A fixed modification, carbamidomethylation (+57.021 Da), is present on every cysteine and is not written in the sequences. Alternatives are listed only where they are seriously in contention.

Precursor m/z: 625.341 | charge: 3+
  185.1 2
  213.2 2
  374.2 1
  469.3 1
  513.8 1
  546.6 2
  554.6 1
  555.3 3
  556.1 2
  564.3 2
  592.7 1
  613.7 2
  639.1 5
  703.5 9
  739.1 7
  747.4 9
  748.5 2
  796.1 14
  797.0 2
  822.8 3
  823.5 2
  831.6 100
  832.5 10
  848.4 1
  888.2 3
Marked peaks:
y7	747.4
y12++	639.1
y13++	703.5
y14++	739.1
y15++	796.1
y16++	831.6
y17++	888.2
b2	213.2
b5	469.3
b11++	564.3
b11-H2O++	555.3
a2	185.1
y7 M+1	748.5
Proposed sequence: VIANAEGNRTTPSVVAFK, probable, 90%
Share of listed intensity explained: 85%; Bond coverage: 7 of 17; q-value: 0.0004; From protein: Chaperone protein DnaK (dnaK, P17820); Location: 26-43; Taxon: Bacillus subtilis; Order taken from the database: G7-T11, P12-K18

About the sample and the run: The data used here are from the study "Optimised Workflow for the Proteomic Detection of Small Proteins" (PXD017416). The sample was obtained from Bacillus subtilis subsp. subtilis str. 168. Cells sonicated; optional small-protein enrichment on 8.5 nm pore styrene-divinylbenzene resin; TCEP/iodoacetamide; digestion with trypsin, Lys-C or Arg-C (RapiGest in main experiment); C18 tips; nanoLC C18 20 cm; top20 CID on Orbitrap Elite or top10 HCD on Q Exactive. Sample conditions: strain: 168 trp+; material: cells (intracellular proteins); extract: Lys-C digest; method: LTQ Orbitrap Elite, CID. Proteolysis was carried out with trypsin. The fragments were produced by CID. Fragment tolerance: 0.5 m/z.